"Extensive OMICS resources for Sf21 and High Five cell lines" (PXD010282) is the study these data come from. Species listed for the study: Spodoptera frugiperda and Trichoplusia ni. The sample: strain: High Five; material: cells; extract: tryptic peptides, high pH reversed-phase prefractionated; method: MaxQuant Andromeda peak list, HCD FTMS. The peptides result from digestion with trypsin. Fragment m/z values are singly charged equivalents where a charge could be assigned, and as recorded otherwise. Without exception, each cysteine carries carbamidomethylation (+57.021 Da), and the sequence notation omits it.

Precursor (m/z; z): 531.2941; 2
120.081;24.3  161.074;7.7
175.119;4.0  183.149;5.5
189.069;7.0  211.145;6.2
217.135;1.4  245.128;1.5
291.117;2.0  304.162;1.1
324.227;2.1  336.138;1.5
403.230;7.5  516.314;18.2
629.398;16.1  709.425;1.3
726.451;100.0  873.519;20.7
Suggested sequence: GMFPLIVER (confident)
Mods: none
Elemental formula: C49H80N12O12S
Error: -0.3 ppm
Share of listed intensity explained: 99%
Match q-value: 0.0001
Order taken from the database: G1-M2
Assignments: 175.119 = y1 +R | 304.162 = y2 +E | 403.230 = y3 +V | 516.314 = y4 +I | 629.398 = y5 +L | 726.451 = y6 +P | 873.519 = y7 +F | 189.069 = b2 +GM | 336.138 = b3 +F | 709.425 = y6-NH3 | 161.074 = a2 | 183.149 = PL-CO internal | 211.145 = PL internal | 217.135 = FP-CO internal | 245.128 = FP internal | 324.227 = PLI internal | 120.081 = immonium F